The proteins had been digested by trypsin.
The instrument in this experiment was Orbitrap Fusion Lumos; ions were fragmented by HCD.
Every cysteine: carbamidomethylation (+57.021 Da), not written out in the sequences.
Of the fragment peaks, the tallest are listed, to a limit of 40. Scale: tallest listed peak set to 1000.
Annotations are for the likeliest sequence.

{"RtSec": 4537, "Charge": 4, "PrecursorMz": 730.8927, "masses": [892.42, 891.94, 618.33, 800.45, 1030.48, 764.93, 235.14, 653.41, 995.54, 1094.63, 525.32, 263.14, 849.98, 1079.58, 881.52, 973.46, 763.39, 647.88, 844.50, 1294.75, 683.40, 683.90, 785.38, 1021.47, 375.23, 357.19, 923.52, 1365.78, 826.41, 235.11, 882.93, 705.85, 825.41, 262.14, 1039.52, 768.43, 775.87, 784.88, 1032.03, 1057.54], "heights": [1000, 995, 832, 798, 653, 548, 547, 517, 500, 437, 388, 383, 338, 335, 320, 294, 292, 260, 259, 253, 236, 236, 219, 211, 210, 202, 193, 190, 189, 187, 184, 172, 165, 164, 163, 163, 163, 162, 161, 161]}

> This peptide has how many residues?
It has 28 residues.

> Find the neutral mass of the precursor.
Subtract 1.00728 from the m/z and multiply the result by 4: 2919.542 Da.

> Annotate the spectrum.
525.32 (y5); 653.41 (y6); 768.43 (y7); 881.52 (y8); 1094.63 (y10); 1294.75 (y12); 647.88 (y12 2+); 1365.78 (y13); 683.40 (y13 2+); 764.93 (y14 2+); 800.45 (y15 2+); 849.98 (y16 2+); 923.52 (y17 2+); 995.54 (y19 2+); 1079.58 (y21 2+); 263.14 (b2); 763.39 (b7); 1057.54 (b11-H2O); 235.14 (a2); 235.11 (int SF); 683.90 (y13 2+ 13C)

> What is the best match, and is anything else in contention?
YVITATNPAGSFVAYATVNVLDKPGPVR
Confidence: firm

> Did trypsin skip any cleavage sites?
None present.